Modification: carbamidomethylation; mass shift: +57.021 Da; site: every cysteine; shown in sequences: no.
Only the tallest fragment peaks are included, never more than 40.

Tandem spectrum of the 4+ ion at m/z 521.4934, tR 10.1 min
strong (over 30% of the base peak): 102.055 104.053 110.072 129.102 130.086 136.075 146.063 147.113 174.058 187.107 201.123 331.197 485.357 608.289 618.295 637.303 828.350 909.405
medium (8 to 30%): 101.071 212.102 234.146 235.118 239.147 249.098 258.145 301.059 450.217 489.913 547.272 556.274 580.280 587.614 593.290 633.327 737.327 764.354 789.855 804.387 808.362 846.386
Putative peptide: [Acetyl]-MDQHQHLNKTAESASSEK, highly likely
Formula: C84H135N27O33S
Calculated mass: 2081.9436 Da
Bonds covered: 8 of 17
Measured neutral mass: 2081.944 Da
Stretches of unproven order: D2-Q3, H4-K9, S13-A14, S15-E17
Fragment ions: [(101.071, "Imm-Q"), (102.055, "Imm-E"), (104.053, "Imm-M"), (110.072, "Imm-H"), (129.102, "y1-H2O"), (130.086, "y1-NH3"), (146.063, "a1"), (147.113, "y1"), (174.058, "b1"), (258.145, "y2-H2O"), (450.217, "y4"), (556.274, "y15^3"), (608.289, "y6"), (637.303, "y17^3"), (737.327, "y7"), (808.362, "y8"), (909.405, "y9")]

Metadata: The sample material stems from Homo sapiens. Sample conditions: method: Q Exactive, LC-MS/MS. Digestion: trypsin. Fragmentation technique: HCD.